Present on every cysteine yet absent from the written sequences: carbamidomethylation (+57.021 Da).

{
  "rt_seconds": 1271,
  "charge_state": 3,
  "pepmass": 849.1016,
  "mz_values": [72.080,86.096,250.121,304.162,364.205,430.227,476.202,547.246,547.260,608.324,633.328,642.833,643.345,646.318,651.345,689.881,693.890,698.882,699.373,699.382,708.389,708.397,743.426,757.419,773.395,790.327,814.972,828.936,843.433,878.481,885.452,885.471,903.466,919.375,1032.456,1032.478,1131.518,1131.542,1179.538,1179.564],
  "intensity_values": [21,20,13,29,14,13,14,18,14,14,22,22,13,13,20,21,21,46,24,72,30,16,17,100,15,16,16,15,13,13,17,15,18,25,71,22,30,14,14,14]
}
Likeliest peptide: SLDHHIVTPLTSLVIENEAGDER
Certainty: 90%
Mods: none
Intensity explained: 60%
Backbone bonds with an ion: 10 of 22
Protein's organism: Homo sapiens
Neutral mass: 2544.283 Da
Cleavage: one end was not made by the enzyme
Residues whose order the peaks leave open: S1-T8, L10-S12, N17-E18, G20-D21, E22-R23
Assignments: 72.080 [immonium V], 86.096 [immonium L/I], 304.162 [y2], 476.202 [y4], 547.246 [y5], 651.345 [b12²⁺], 698.882 [b13-H2O²⁺], 699.382 [b13-H2O²⁺ M+1], 757.419 [b14²⁺], 773.395 [y14²⁺], 790.327 [y7], 843.433 [prec-NH3³⁺], 878.481 [b16²⁺], 885.452 [b8-H2O], 903.466 [b8], 919.375 [y8], 1032.456 [y9], 1131.518 [y10]

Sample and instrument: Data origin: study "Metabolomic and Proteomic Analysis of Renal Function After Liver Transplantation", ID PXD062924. The sample derives from Homo sapiens. Experimental condition: run type: pooled QC; method: iterative MS/MS, 8 µl injection, HSA/immunoglobulin depleted. The sample was digested using trypsin. Fragmentation was carried out by CID.